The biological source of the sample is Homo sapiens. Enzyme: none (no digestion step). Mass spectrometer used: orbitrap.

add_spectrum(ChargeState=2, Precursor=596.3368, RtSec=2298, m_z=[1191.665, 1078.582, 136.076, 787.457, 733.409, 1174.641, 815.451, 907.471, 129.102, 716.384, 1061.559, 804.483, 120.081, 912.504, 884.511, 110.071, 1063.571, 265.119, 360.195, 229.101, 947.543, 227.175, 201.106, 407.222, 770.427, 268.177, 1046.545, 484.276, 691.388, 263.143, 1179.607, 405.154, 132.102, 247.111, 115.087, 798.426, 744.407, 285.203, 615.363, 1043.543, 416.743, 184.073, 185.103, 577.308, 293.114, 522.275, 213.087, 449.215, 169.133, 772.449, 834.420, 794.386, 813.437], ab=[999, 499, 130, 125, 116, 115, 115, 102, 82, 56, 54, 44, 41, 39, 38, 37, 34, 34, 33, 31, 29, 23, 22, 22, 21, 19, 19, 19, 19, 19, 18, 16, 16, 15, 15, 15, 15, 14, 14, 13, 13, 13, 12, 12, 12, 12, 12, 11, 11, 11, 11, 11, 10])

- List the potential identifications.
    KRYERVPMI	confident, 99%

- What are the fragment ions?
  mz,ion
132.102,y(1)
136.076,immonium Y
263.143,y(2)
268.177,b(2)-NH3
285.203,b(2)
360.195,y(3)
416.743,b(6)^2+
449.215,int RYE
522.275,b(8)-NH3^2+
577.308,b(4)
615.363,y(5)
716.384,b(5)-NH3
733.409,b(5)
744.407,y(6)
815.451,b(6)-NH3
907.471,y(7)
912.504,b(7)-NH3
1043.543,b(8)-NH3
1046.545,y(8)-NH3
1063.571,y(8)
1191.665,precursor